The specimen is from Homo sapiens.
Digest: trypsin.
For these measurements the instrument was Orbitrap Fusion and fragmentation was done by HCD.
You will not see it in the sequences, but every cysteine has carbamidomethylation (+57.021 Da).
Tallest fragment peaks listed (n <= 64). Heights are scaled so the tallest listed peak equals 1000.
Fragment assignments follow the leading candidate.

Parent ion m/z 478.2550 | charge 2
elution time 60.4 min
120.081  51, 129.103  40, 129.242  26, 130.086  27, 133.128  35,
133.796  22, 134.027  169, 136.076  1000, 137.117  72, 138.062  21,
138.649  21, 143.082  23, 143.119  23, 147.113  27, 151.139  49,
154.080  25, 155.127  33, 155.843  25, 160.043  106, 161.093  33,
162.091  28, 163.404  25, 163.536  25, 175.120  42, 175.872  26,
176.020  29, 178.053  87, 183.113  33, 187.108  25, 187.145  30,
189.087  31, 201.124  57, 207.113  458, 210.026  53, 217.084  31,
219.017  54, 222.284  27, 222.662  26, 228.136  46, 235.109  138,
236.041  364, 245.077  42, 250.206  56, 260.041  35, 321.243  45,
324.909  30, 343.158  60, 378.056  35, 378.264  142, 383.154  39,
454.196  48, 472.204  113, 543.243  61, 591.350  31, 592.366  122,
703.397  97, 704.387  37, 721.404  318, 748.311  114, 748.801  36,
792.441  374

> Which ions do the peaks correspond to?
151.14,y1
250.21,y2
321.24,y3
378.26,y4
592.37,y6
721.40,y7
792.44,y8
235.11,b2
133.13,y1-18
703.40,y7-18
704.39,y7-17
207.11,a2
217.08,int. ED-28
228.14,int. VGA
245.08,int. ED
136.08,imm. Y

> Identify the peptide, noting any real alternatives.
1. YAEDVGAVK[+4.0251] (99%)